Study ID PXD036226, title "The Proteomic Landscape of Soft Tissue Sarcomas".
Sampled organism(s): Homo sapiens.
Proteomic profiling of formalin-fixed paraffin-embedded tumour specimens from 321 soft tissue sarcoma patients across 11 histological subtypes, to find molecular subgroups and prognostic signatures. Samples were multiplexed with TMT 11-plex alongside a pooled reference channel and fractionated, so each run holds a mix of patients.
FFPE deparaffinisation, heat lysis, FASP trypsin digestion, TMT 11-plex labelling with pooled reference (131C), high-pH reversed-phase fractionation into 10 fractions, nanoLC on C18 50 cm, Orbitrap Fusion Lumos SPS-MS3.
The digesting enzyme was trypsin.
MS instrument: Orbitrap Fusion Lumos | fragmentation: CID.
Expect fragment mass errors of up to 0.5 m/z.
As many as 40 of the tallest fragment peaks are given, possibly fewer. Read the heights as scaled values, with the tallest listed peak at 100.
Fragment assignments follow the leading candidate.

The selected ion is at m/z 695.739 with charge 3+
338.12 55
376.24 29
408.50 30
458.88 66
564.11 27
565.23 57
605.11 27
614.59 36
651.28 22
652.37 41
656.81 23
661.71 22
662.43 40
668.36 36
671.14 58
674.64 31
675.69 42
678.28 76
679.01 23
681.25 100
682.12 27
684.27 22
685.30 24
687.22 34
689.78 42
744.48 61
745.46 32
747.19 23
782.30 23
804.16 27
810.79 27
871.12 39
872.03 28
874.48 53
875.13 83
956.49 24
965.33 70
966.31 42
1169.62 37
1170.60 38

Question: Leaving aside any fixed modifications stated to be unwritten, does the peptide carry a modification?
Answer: Yes, the peptide carries a TMT 6/10/11-plex tag on the N-terminus and a TMT 6/10/11-plex tag on K2.

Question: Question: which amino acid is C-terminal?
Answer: Arginine [R].

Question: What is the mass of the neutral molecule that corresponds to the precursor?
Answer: 2084.195 Da [(m/z − 1.00728) × 3].

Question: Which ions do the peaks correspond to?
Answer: 338.12 = y2, 1169.62 = y9, 871.12 = y12^2, 408.50 = b3^2, 458.88 = b4^2, 564.11 = b6^2, 614.59 = b7^2, 671.14 = b8^2, 744.48 = b9^2, 874.48 = b11^2, 956.49 = b12^2, 685.30 = b2-17, 674.64 = a2, 689.78 = parent-18^3

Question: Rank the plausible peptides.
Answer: {"[TMT6plex]-DK[TMT6plex]LTPITIFMEYR": "high"}

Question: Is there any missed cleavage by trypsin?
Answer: 1 found, after K2.

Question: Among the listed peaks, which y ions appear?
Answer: y2, y9 and y12.

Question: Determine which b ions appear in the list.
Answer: b3, b4, b6, b7, b8, b9, b11 and b12.